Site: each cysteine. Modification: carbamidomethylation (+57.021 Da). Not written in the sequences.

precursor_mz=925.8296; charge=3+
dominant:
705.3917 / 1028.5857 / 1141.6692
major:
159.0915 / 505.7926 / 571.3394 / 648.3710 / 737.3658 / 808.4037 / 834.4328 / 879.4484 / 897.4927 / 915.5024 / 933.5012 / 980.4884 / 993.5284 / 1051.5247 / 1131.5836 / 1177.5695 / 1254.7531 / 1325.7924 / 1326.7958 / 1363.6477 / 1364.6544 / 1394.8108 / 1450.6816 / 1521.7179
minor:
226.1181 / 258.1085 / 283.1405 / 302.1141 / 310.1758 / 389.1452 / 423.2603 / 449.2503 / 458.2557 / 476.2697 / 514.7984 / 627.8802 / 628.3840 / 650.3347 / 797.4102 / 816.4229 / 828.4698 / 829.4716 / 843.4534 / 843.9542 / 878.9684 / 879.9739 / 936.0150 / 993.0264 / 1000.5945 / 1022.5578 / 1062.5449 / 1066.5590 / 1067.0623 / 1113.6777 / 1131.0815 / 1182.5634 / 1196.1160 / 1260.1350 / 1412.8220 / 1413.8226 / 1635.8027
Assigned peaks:
1028.5857	y_9
514.7984	y_9(2+)
1141.6692	y_10 +L
571.3394	y_10(2+)
1254.7531	y_11 +L
627.8802	y_11(2+)
1325.7924	y_12 +A
1450.6816	b_15
1521.7179	b_16 +A
505.7926	y_9-H2O(2+)
628.3840	y_11(2+) 13C
1326.7958	y_12 13C
Best candidate: [Gln->pyro-Glu]-QQQDGLGVSPLDSAAALLVDAQKGRVR (0.60); anything else (0.40)

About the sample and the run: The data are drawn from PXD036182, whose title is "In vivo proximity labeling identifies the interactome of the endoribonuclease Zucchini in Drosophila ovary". This one is from Drosophila melanogaster. Sample conditions: material: ovary; extract: streptavidin-enriched biotinylated peptides. The sample was digested using trypsin. Instrument: Orbitrap Eclipse (fragmentation by HCD).